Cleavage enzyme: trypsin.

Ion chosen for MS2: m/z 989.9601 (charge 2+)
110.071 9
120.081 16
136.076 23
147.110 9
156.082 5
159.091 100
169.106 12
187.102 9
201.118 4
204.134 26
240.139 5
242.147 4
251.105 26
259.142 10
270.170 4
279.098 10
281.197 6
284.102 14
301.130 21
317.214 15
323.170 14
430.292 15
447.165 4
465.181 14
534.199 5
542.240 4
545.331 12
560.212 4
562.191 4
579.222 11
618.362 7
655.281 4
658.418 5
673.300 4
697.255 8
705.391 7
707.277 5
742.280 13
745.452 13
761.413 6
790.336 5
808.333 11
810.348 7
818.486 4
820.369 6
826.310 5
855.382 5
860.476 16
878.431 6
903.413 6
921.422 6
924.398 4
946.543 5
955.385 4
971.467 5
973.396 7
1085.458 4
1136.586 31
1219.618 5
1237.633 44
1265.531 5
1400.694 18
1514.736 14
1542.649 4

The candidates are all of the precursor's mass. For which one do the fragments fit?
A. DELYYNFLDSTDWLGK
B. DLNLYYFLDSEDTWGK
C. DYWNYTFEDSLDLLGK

C (DYWNYTFEDSLDLLGK). Matches among the b and y ions: 3 for A, 1 for B and 14 for C.

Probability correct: 99%
Ion assignments: 120.081: Imm-F, 136.076: Imm-Y, 159.091: Imm-W, 204.134: y2, 251.105: a2, 279.098: b2, 301.130: WN internal, 317.214: y3, 447.165: b3-H2O, 465.181: b3, 545.331: y5, 562.191: b4-NH3, 579.222: b4, 658.418: y6, 742.280: b5, 745.452: y7, 826.310: b6-NH3, 860.476: y8, 1136.586: y10, 1219.618: y11-H2O, 1237.633: y11, 1400.694: y12, 1514.736: y13